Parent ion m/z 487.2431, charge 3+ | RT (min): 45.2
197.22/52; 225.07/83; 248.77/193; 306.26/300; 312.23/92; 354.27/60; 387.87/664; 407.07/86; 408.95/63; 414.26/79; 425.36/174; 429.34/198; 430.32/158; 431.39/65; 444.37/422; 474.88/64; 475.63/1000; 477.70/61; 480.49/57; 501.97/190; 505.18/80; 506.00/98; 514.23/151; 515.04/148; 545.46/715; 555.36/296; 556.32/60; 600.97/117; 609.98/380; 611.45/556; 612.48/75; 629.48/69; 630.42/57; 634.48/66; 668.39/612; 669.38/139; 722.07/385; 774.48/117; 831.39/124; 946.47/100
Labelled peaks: 312.23 (y2); 425.36 (y3); 248.77 (y4++); 611.45 (y5); 306.26 (y5++); 774.48 (y6); 387.87 (y6++); 444.37 (y7++); 501.97 (y8++); 545.46 (y9++); 609.98 (y10++); 407.07 (y10+++); 600.97 (y10-H2O++); 225.07 (b2-NH3); 354.27 (b3-NH3); 555.36 (b5-H2O); 668.39 (b6-H2O); 831.39 (b7-H2O); 946.47 (b8-H2O); 634.48 (b11-H2O++); 612.48 (y5 isotope); 669.38 (b6-H2O isotope)
First choice: QLESDIYN(+0.98)AIHR
Reliability: 95%
PTMs: deamidation on N8 | Monoisotopic mass: 1458.7103 Da | Share of listed intensity explained: 66% | Backbone bonds with an ion: 9 of 11 | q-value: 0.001 | Precursor neutral mass: 1458.707 Da | Order not shown by the fragments: Q1-L2, H11-R12

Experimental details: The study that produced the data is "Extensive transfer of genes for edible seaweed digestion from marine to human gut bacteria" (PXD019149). The biological material was derived from Bacteroides thetaiotaomicron. The sample: strain: 3731. The digestion used trypsin. Data were collected with CID fragmentation on LTQ Orbitrap Classic. MS2 resolution: low (0.5 m/z tolerance).